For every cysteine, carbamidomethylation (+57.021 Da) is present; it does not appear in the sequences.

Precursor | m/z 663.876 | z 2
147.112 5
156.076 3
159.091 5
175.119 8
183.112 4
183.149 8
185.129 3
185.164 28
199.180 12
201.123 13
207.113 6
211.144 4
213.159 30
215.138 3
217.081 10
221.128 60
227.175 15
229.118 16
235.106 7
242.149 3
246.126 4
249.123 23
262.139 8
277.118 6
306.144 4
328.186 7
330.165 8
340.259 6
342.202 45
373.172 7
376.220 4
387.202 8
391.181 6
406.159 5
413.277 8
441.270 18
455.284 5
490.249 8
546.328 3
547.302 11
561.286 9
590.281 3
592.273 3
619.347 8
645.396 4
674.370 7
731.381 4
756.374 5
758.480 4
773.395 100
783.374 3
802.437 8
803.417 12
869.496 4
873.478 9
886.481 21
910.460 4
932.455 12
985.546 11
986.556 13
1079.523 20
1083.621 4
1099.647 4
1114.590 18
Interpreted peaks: 175.119: y1 +R, 547.302: y5, 773.395: y7 +PE, 387.202: y7^2+, 886.481: y8 +I, 985.546: y9 +V, 1114.590: y10 +E, 213.159: b2 +LV, 342.202: b3 +E, 441.270: b4 +V, 330.165: y6-17^2+, 756.374: y7-17, 185.164: a2, 413.277: a4, 183.149: int(IP-28), 201.123: int(VE-28), 211.144: int(IP), 229.118: int(VE), 328.186: int(VEV), 986.556: y9 isotope
Putative IDs: {"LVEVIPEGAMLR": "99%"}
Modifications: none; Elemental formula: C59H103N15O17S; Intensity explained: 52%; Bonds covered: 6 of 11; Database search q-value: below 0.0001; Taxon: Homo sapiens; Measured neutral mass: 1325.737 Da; Order not fixed by the main ion series: L1-V2, P6-E7, G8-L11
Further peaks fit a co-eluting peptide: TFFEELAVEDK (2+), giving 147.112: y1, 249.123: b2, 262.139: y2, 391.181: y3, 490.249: y4, 561.286: y5, 674.370: y6, 803.417: y7, 932.455: y8, 1079.523: y9

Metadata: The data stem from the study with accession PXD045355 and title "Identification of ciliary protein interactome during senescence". The sample was prepared from Homo sapiens. Sample conditions: strain: RPTEC/TERT1; material: renal proximal tubular epithelial cells; genotype: APEX2 only; extract: streptavidin enrichment of biotinylated proteins. Protease used: trypsin. What were the spectra measured on? Q Exactive.